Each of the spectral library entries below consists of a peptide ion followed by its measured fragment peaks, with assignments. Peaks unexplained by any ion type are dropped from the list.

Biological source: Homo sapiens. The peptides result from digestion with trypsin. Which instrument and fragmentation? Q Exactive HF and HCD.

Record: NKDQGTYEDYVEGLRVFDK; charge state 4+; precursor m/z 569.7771
201.124 16 int. VE-CO
226.119 22 b2-NH3
227.066 16 int. ED-H2O
229.119 10 int. VE
235.144 27 int. YV-CO
237.124 14 int. TY-CO
243.146 11 b2
245.077 27 int. ED
251.103 51 int. DY-CO
262.140 28 y2
263.139 14 int. YV
265.119 27 int. TY
279.098 39 int. DY
293.115 23 int. YE
358.172 6 b3
408.142 35 int. YED
409.205 10 y3
417.743 19 y7++
456.257 6 int. EGLR
473.263 11 y8-H2O++
482.268 34 y8++
486.233 6 b4
531.802 51 y9++
543.252 13 b5
613.336 44 y10++
626.285 33 b6-H2O
644.299 32 b6
664.377 19 y5
670.848 53 y11++
671.348 58 y11++ isotope
726.364 31 y12-H2O++
735.368 40 y12++
807.365 12 b7
816.903 17 y13++
834.485 63 y7
945.518 15 y8-H2O
946.507 14 y8-NH3
963.529 100 y8
1062.594 36 y9
1225.652 10 y10
1340.679 11 y11
Match probability: 99%